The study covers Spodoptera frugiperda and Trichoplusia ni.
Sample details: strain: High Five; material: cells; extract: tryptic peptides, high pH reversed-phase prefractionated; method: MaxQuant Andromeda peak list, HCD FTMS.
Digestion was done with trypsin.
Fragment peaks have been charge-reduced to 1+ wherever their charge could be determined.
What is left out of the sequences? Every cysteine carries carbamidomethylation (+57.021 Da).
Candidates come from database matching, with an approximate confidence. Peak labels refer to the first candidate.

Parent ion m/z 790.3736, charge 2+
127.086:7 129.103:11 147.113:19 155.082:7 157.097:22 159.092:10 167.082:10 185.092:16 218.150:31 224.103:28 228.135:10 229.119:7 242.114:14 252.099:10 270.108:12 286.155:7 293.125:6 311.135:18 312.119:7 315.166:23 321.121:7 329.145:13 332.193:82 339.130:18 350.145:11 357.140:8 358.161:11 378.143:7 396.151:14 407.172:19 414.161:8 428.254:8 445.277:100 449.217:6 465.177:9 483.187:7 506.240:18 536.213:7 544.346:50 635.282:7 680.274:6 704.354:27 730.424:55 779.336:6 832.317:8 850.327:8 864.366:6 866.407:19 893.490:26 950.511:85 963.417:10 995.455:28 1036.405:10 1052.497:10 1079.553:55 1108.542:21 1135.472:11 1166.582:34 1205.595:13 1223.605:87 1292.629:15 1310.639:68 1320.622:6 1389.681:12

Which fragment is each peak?
147.113 y1 +K
218.150 y2 +A
332.193 y3 +N
445.277 y4 +I
544.346 y5 +V
730.424 y6 +W
893.490 y7 +Y
950.511 y8 +G
1079.553 y9 +E
1166.582 y10 +S
1223.605 y11 +G
1310.639 y12 +S
704.354 y13²⁺ +P
270.108 b3 +N[Deamidated]GP
357.140 b4 +S
414.161 b5 +G
850.327 b9
1036.405 b10 +W
1135.472 b11 +V
129.103 y1-H2O
315.166 y3-NH3
428.254 y4-NH3
1205.595 y11-H2O
1292.629 y12-H2O
1389.681 y13-H2O
252.099 b3-H2O
339.130 b4-H2O
396.151 b5-H2O
483.187 b6-H2O
832.317 b9-H2O
242.114 a3
329.145 a4
127.086 int(GP-CO)
155.082 int(GP)
157.097 int(PS-CO)
167.082 int(PS-H2O)
185.092 int(PS)
228.135 int(IN)
286.155 int(WV)
407.172 int(GYW)
449.217 int(YWV)
506.240 int(GYWV)
536.213 int(EGYW)
159.092 imm W

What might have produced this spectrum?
{"N[Deamidated]GPSGSEGYWVINAK": 0.98}